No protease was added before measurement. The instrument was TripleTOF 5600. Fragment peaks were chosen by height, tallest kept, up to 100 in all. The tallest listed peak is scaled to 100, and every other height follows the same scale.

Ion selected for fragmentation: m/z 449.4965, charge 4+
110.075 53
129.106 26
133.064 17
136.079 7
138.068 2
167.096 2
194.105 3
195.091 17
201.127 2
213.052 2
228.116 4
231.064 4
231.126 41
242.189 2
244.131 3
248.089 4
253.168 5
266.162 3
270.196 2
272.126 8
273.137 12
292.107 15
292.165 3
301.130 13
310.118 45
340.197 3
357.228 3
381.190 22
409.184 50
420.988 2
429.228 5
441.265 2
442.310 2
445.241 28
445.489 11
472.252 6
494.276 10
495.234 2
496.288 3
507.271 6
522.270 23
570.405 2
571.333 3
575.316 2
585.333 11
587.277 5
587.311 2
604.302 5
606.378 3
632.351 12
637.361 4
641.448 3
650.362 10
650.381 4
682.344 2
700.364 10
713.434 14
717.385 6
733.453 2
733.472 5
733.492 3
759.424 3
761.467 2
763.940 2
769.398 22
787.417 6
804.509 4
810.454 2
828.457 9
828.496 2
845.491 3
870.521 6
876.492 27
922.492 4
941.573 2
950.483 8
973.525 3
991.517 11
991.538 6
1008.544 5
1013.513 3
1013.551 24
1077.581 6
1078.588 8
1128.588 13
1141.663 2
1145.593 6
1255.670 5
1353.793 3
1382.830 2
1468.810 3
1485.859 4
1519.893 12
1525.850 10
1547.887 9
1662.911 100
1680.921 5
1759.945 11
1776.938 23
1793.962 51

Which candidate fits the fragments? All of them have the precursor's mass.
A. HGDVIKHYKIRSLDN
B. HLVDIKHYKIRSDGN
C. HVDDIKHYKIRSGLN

Candidate A: HGDVIKHYKIRSLDN.

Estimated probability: 99%
Assigned peaks:
m/z 248.09: y2
m/z 604.30: y5
m/z 717.39: y6
m/z 845.49: y7
m/z 1008.54: y8
m/z 1145.59: y9
m/z 637.36: y10 2+
m/z 1485.86: y12
m/z 195.09: b2
m/z 310.12: b3
m/z 409.18: b4
m/z 522.27: b5
m/z 650.36: b6
m/z 787.42: b7
m/z 950.48: b8
m/z 1078.59: b9
m/z 1547.89: b13
m/z 1662.91: b14
m/z 231.06: y2-NH3
m/z 587.28: y5-NH3
m/z 700.36: y6-NH3
m/z 828.46: y7-NH3
m/z 991.52: y8-NH3
m/z 1128.59: y9-NH3
m/z 1255.67: y10-H2O
m/z 1468.81: y12-NH3
m/z 292.11: b3-H2O
m/z 632.35: b6-H2O
m/z 769.40: b7-H2O
m/z 167.10: a2
m/z 381.19: a4
m/z 494.28: a5
m/z 759.42: a7
m/z 922.49: a8
m/z 1519.89: a13
m/z 445.24: precursor-NH3 4+
m/z 242.19: int(IK)
m/z 266.16: int(KH)
m/z 272.13: int(GDV)
m/z 273.14: int(HY-CO)
m/z 292.17: int(YK)
m/z 301.13: int(HY)
m/z 357.23: int(IRS)
m/z 429.23: int(KHY)
m/z 472.25: int(RSLD)
m/z 445.49: precursor-NH3 4+ iso1